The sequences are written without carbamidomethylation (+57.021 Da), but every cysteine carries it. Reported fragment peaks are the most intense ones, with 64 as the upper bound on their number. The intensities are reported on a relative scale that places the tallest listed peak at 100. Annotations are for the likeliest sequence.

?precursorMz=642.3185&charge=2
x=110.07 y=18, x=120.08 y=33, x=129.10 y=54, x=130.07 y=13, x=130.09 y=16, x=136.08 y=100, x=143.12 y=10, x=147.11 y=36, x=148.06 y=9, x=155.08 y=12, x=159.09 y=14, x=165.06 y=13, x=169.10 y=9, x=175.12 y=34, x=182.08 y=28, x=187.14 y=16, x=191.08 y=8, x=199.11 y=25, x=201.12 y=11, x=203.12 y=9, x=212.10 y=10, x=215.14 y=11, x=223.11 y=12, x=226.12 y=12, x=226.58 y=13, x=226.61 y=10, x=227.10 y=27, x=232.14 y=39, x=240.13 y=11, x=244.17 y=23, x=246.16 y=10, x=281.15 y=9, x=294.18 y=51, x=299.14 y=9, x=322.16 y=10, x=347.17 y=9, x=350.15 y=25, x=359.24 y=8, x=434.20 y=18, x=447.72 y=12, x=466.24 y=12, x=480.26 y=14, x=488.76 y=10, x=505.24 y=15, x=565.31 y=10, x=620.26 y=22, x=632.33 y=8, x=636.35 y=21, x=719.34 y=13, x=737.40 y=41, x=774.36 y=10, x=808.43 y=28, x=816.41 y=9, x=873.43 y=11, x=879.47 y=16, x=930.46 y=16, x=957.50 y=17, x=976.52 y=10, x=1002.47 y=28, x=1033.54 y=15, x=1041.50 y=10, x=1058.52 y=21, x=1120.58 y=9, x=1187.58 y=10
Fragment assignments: y1+ +R at 175.12 | y2+ +G at 232.14 | y4+ +FS at 466.24 | y5+ +V at 565.31 | y6+ +A at 636.35 | y7+ +T at 737.40 | y8+ +A at 808.43 | y9+ +A at 879.47 | y10+ +P at 976.52 | y10++ at 488.76 | y11+ +G at 1033.54 | y12+ +S at 1120.58 | b8+ at 719.34 | a2+ at 223.11 | internal GPA at 226.12 | internal PAA at 240.13 | F immonium at 120.08 | Y immonium at 136.08
Assignment: YSGPAATAVFSGR
Certainty: good, 90%
Other candidates: none in contention
Modified residues: none
Precursor error: -6.3 ppm
Backbone bonds with an ion: 11 of 12

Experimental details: Organism of origin: Arabidopsis thaliana. Experimental condition: strain: Col-0; genotype: wild type; treatment: 15N metabolic labelling. Enzyme used for proteolysis: trypsin. Measured on Orbitrap Exploris 240 (HCD).